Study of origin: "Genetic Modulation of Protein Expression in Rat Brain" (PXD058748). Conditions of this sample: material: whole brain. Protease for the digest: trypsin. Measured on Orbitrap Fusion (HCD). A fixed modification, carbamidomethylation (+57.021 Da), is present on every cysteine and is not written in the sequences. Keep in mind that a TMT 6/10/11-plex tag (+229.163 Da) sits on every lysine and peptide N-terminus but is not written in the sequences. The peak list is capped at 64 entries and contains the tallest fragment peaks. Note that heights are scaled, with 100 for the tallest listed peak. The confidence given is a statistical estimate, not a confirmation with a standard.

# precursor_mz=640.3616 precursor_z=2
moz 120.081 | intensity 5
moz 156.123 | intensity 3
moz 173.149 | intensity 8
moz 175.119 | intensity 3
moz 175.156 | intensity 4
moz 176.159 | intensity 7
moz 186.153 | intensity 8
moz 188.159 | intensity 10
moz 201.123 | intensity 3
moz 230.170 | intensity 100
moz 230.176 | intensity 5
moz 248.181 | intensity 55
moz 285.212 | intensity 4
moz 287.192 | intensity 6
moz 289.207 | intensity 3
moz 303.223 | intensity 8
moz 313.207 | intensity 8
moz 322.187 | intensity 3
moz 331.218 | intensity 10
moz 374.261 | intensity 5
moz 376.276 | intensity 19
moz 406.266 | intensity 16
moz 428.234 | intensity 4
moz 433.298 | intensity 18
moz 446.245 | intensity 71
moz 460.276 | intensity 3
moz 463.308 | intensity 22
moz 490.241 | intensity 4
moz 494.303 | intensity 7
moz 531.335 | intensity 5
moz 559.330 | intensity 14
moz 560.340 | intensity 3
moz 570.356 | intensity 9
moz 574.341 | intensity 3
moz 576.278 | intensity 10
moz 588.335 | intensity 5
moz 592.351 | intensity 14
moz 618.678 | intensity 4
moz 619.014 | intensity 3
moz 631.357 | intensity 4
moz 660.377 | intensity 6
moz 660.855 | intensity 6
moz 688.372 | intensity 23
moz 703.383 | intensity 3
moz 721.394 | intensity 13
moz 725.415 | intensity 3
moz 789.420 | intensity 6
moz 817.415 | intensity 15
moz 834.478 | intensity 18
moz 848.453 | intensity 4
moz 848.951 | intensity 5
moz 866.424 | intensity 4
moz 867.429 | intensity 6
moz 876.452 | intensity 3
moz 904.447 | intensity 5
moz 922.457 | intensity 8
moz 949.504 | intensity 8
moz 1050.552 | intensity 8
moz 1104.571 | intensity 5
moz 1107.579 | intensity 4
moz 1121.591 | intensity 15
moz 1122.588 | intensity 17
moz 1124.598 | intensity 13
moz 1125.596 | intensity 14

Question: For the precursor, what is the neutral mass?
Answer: Evaluating 2 × (m/z − 1.00728) gives 1278.709 Da.

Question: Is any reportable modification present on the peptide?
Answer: None.

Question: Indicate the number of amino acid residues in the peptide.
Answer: Residue count: 7.

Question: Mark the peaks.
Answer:
* 230.170 = tag ion
* 303.223 = a1
* 331.218 = b1
* 376.276 = y1
* 428.234 = b2-H2O
* 446.245 = b2
* 463.308 = y2
* 531.335 = a3
* 559.330 = b3
* 574.341 = y3-H2O
* 592.351 = y3
* 631.357 = p-H2O 2+
* 660.377 = a4
* 688.372 = b4
* 703.383 = y4-H2O
* 721.394 = y4
* 789.420 = a5
* 817.415 = b5
* 834.478 = y5
* 876.452 = a6
* 904.447 = b6
* 949.504 = y6

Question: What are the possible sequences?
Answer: TDIEESK
Match confidence: 0.99
Also possible: nothing close

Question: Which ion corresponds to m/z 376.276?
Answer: m/z 376.276 = y1; the last residue (K), charge 1+.